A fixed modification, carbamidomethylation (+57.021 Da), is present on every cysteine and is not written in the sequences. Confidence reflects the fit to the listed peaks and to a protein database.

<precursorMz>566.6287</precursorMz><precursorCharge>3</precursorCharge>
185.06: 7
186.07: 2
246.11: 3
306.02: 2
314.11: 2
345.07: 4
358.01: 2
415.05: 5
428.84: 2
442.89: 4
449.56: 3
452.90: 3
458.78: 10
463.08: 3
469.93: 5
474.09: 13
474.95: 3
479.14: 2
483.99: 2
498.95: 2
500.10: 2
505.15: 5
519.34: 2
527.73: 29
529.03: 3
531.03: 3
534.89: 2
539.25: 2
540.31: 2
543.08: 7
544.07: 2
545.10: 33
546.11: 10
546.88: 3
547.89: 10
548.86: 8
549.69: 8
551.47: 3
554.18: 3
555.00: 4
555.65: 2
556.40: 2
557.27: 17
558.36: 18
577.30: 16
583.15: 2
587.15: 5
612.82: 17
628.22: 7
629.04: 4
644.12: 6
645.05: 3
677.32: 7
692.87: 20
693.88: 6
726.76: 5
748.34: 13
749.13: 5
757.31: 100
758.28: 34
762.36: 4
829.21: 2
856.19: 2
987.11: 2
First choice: ALEEKPQEEVAEVAR
Chance of being right: 99%
Alternatives: none
Mods: none
Molecular formula: C72H120N20O27
Calculated monoisotopic mass: 1696.8632 Da
Mass error: +0.6 ppm
Matched intensity: 59%
Neutral mass: 1696.864 Da
Assignments: 757.31 (y13 2+); 545.10 (y5); 527.73 (b9 2+); 692.87 (y12 2+); 612.82 (b11 2+); 577.30 (b10 2+); 474.09 (y4); 748.34 (y13-H2O 2+); 546.11 (y5 M+1); 628.22 (y11 2+); 677.32 (b12 2+); 185.06 (b2); 644.12 (y6); 726.76 (b13 2+); 345.07 (y3); 762.36 (b14 2+); 474.95 (y4 M+1); 246.11 (y2); 463.08 (b8 2+); 554.18 (b5-NH3); 645.05 (y6 M+1); 314.11 (b3)

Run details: Cleavage enzyme: trypsin. Method used for fragmentation: CID. MS2 resolution: low (0.5 m/z tolerance).